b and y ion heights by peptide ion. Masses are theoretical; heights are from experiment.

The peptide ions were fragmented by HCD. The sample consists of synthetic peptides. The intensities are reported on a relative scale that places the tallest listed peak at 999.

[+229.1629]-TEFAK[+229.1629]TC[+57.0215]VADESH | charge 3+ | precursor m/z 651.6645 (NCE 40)
156.08 999 y1
243.11 200 y2
331.22 70 b1
372.15 30 y3
460.26 110 b2
487.18 20 y4
518.32 130 b5++
558.22 20 y5
568.84 80 b6++
607.33 100 b3
648.85 200 b7++
678.37 60 b4
698.39 80 b8++
733.91 50 b9++
791.42 290 b10++
855.94 50 b11++
899.46 30 b12++

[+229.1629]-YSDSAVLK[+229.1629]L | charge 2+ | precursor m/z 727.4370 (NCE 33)
393.23 350 b1
480.27 130 b2
489.36 340 y2
595.29 909 b3
602.44 330 y3
661.89 999 b8++
682.32 120 b4
701.51 160 y4
753.36 290 b5
772.55 130 y5
852.43 380 b6
859.58 729 y6
965.51 250 b7
974.61 100 y7
1061.64 320 y8

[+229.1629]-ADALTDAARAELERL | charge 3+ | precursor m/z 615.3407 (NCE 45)
132.10 60 y1
288.20 220 y2
301.21 160 b1
416.23 869 b2
417.25 320 y3
487.27 999 b3
514.80 210 y9++
530.33 130 y4
557.81 80 b9++
600.36 450 b4
622.83 40 y11++
657.85 190 b11++
659.37 110 y5
701.40 80 b5
714.39 90 b12++
714.89 80 y13++
730.41 210 y6
772.41 50 y14++
778.91 50 b13++
816.43 450 b6
958.50 50 b8

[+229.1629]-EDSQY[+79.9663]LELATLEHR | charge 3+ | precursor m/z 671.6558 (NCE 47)
175.12 809 y1
312.18 569 y2
359.21 200 b1
441.22 120 y3
474.24 599 b2
554.30 130 y4
561.27 360 b3
655.35 190 y5
689.33 999 b4
726.39 260 y6
839.47 110 y7
932.36 310 b5
968.52 60 y8
1045.44 40 b6
1174.49 50 b7

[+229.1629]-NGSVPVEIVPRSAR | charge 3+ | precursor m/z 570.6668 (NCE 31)
175.12 380 y1
293.67 120 y5++
333.19 40 y3
343.21 100 y6++
344.21 80 b1
399.75 839 y7++
464.27 40 y8++
488.27 200 b3
513.81 70 y9++
562.33 380 y10++
586.34 290 y5
587.34 999 b4
655.38 70 y12++
683.89 180 y13++
684.39 180 b5
685.41 90 y6
689.41 70 b11++
732.92 110 b12++
768.44 270 b13++
783.46 170 b6
798.49 50 y7
912.50 609 b7
927.54 80 y8
1025.58 100 b8
1026.61 60 y9
1123.66 70 y10
1124.65 80 b9

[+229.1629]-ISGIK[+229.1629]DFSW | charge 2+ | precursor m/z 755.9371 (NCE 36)
205.10 20 y1
292.13 30 y2
343.25 250 b1
430.29 110 b2
479.33 90 b5++
487.31 120 b3
536.84 999 b6++
600.39 120 b4
610.38 180 b7++
653.89 210 b8++
911.48 110 y5
1024.57 20 y6
1072.68 20 b6
1081.59 80 y7
1168.62 280 y8

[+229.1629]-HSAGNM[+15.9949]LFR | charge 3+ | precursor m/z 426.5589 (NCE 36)
175.12 649 y1
184.12 400 b1++
227.63 340 b2++
263.15 110 b3++
291.66 140 b4++
322.19 509 y2
348.68 140 y5++
367.23 999 b1
422.20 20 b6++
435.27 370 y3
454.26 380 b2
525.30 160 b3
582.32 290 b4
696.36 240 b5
753.37 50 y6

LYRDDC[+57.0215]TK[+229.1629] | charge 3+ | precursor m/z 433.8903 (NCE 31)
217.13 150 b3++
239.17 30 y2++
332.16 40 b5++
376.28 809 y1
434.21 210 y5++
477.32 509 y2
512.26 350 y6++
548.28 70 b4
593.79 999 y7++
637.35 80 y3
663.31 280 b5
752.38 20 y4
823.34 60 b6
867.41 50 y5